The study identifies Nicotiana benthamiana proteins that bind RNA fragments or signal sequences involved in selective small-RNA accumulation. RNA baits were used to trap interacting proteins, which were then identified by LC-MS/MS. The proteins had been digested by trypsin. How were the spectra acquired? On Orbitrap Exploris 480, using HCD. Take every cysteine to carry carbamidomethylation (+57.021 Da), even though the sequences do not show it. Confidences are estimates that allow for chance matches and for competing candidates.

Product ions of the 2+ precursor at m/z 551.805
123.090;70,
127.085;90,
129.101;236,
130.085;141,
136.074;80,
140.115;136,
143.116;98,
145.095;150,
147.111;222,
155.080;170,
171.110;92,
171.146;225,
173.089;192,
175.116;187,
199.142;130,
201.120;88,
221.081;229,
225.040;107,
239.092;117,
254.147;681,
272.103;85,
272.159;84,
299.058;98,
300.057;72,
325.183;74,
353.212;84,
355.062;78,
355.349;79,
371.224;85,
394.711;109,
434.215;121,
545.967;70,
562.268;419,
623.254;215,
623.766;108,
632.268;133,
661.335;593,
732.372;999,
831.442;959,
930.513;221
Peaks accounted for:
143.116  int VA-CO
145.095  a2
155.080  b2-H2O
171.110  int VA
171.146  int VV-CO
173.089  b2
175.116  y1
199.142  int VV
201.120  int TV
254.147  b3-H2O
272.159  b3
353.212  b4-H2O
371.224  b4
434.215  y3
562.268  y4
661.335  y5
732.372  y6
831.442  y7
930.513  y8
Peptide call: ATVVAVQQMR
P(correct): 99%
Calculated mass: 1101.5965 Da
Share of listed intensity explained: 69%
Cleavages seen: 7 of 9
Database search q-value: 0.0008